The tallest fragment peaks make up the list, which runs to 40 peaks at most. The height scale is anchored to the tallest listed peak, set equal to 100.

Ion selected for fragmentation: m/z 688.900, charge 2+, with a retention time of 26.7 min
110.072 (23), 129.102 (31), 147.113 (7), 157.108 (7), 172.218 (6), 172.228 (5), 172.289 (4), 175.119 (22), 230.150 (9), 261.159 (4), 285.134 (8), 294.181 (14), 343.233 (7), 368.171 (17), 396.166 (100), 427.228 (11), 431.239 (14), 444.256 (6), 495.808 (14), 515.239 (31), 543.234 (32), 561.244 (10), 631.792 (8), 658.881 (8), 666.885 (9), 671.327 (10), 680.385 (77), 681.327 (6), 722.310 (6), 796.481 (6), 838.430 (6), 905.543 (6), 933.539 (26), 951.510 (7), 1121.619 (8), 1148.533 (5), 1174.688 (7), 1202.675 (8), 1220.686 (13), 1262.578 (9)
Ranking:
1) RVGIIAWHPTAR - 0.99
Modified residues: none; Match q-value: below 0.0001; From protein: Coronin-1B (CORO1B, Q9BR76); Residues: 134-145; Order taken from the database: G3-I4, A6-W7, P9-A11
Annotated peaks:
y1	175.119
y4	444.256
y7	838.430
y8	951.510
y10	1121.619
y11	1220.686
b7	796.481
b8	933.539
b11	1202.675
y1-H2O	157.108
y4-NH3	427.228
a8	905.543
a11	1174.688
p-NH3^2+	680.385
immonium H	110.072
Probably co-isolated: TKIIFVVGGPGSGKGTQC[+57.0215]EK, 3+, precursor 688.37. Ions: y1 147.113, b2 230.150, b3 343.233, y6 722.310, y11 1148.533, y13 1262.578

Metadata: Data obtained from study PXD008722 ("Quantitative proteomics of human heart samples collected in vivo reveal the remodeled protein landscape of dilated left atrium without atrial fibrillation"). Material from Homo sapiens was analysed. Recorded for this sample: material: right atrium biopsy; clinical group: mitral valve regurgitation; fraction: 6. Protease: trypsin. MS instrument: Q Exactive | fragmentation: HCD.